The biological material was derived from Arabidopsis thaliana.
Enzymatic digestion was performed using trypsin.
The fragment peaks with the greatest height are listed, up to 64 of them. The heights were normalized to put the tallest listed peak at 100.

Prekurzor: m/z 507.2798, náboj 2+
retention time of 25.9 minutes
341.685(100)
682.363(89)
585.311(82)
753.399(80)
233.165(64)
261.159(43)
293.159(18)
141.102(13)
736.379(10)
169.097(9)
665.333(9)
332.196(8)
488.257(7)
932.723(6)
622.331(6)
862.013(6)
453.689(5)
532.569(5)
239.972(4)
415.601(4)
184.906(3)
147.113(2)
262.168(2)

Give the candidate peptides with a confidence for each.
FIAPPAQNR [99%]

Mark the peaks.
488.257 y4+ | 585.311 y5+ | 293.159 y5++ | 682.363 y6+ | 341.685 y6++ | 753.399 y7+ | 261.159 b2+ | 332.196 b3+ | 665.333 y6-NH3+ | 736.379 y7-NH3+ | 233.165 a2+ | 141.102 int. AP-CO | 169.097 int. AP